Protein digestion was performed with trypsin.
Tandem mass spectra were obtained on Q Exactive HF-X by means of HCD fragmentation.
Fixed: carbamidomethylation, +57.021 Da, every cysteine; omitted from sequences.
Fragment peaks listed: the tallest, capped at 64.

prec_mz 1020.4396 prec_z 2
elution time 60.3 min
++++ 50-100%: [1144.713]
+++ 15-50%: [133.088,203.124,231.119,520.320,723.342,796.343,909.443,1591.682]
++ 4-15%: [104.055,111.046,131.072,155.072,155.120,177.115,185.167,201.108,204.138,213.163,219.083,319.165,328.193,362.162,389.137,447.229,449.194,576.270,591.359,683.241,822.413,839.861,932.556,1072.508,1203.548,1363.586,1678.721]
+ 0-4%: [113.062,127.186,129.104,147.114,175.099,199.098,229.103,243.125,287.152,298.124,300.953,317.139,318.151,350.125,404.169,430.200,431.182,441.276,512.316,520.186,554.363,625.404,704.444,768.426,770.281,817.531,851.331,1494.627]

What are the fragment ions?
147.114 [y1]; 204.138 [y2]; 319.165 [y3]; 447.229 [y4]; 576.270 [y5]; 723.342 [y6]; 822.413 [y7]; 909.443 [y8]; 1072.508 [y9]; 1203.548 [y10]; 1363.586 [y11]; 1494.627 [y12]; 1591.682 [y13]; 796.343 [y13²⁺]; 1678.721 [y14]; 839.861 [y14²⁺]; 231.119 [b2]; 362.162 [b3]; 449.194 [b4]; 129.104 [y1-H2O]; 430.200 [y4-NH3]; 431.182 [b4-H2O]; 203.124 [a2]; 201.108 [internal-PM-CO]; 219.083 [internal-MS]; 229.103 [internal-PM]; 350.125 [internal-MMS]; 389.137 [internal-PMC]; 683.241 [internal-PMCMY]; 770.281 [internal-PMCMYS]; 104.055 [immonium M]

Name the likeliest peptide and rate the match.
VMMSPMCMYSVFEQDGK
Match probability: 99%
Alternative assignments: n/a

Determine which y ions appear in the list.
y1, y2, y3, y4, y5, y6, y7, y8, y9, y10, y11, y12, y13 and y14.

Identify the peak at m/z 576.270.
m/z 576.270 represents y5, namely the last 5 residues (EQDGK), charge 1+.

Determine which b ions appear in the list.
b2, b3 and b4.